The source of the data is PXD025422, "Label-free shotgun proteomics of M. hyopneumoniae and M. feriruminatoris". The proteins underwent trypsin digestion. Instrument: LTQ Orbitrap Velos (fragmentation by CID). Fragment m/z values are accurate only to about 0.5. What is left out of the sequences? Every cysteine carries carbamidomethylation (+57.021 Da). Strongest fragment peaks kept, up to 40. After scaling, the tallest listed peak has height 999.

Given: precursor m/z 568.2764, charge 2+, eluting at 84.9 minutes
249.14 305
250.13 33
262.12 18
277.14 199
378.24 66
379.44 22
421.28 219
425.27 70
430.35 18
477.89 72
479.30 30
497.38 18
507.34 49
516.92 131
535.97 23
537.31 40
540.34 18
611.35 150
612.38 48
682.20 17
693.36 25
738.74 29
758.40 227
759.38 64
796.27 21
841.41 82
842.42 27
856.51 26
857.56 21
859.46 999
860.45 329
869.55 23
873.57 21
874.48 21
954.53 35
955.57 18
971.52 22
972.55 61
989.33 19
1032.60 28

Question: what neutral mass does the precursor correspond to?
1134.538 Da = 2 × (m/z − 1.00728).

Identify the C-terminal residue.
K (lysine).

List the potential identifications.
* YLTFWYDK [0.99]

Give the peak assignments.
249.14 → a2
262.12 → y2
277.14 → b2
378.24 → b3
379.44 → b3 iso1
421.28 → y6-18^2+
425.27 → y3
507.34 → b4-18
611.35 → y4
612.38 → y4 iso1
693.36 → b5-18
758.40 → y5
759.38 → y5 iso1
841.41 → y6-18
856.51 → b6-18
859.46 → y6
860.45 → y6 iso1
874.48 → b6
954.53 → y7-18
971.52 → b7-18
972.55 → y7

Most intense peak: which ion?
The peak at m/z 859.46 is assigned to y6, which represents the last 6 residues (TFWYDK), charge 1+.

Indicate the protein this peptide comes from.
Uncharacterized protein (mhp493, Q600G2, Mesomycoplasma hyopneumoniae), residues 1621 to 1628.

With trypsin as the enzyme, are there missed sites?
No.

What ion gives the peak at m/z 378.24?
The m/z 378.24 peak is b3, meaning the first 3 residues (YLT), charge 1+.